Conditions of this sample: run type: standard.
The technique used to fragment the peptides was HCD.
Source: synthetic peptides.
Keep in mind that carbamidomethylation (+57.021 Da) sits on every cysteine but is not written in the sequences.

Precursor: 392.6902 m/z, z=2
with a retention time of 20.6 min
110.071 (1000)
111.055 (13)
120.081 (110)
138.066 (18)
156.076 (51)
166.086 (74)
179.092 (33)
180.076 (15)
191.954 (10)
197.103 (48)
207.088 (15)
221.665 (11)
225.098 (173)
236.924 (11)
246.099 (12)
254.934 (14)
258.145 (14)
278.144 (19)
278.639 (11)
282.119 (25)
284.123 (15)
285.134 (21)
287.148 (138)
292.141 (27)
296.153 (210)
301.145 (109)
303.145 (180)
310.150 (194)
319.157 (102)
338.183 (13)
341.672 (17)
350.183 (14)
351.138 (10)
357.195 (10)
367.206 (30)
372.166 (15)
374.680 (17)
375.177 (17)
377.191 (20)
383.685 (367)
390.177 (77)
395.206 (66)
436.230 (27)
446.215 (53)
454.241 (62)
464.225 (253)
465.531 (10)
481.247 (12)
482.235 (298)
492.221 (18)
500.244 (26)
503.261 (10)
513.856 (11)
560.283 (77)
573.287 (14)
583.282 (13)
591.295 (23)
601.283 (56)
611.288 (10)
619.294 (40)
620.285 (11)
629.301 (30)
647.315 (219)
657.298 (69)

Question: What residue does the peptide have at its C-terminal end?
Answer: F = phenylalanine.

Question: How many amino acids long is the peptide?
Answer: Residues: 7.

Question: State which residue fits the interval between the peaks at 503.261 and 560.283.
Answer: The gap is 57.022, which matches glycine (G), residue mass 57.021.

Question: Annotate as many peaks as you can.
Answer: y1+ = 166.086, y2+ = 303.145, y3+ = 390.177, y4+ = 503.261, y5+ = 560.283, y6+ = 647.315, b2+ = 225.098, b3+ = 282.119, b4+ = 395.206, b5+ = 482.235, b6+ = 619.294, b6++ = 310.150, y2-H2O+ = 285.134, y3-H2O+ = 372.166, y6-H2O+ = 629.301, b2-H2O+ = 207.088, b4-H2O+ = 377.191, b5-H2O+ = 464.225, b6-H2O+ = 601.283, b6-H2O++ = 301.145, a2+ = 197.103, a4+ = 367.206, a5+ = 454.241, a6+ = 591.295, precursor-H2O++ = 383.685, int SGL = 258.145, int LSH = 338.183, Imm-H = 110.071, Imm-F = 120.081

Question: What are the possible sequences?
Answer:
1. HSGLSHF (near certain, 99%)

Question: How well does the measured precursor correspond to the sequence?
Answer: With a calculated m/z of 392.6905, the error comes to -0.7 ppm.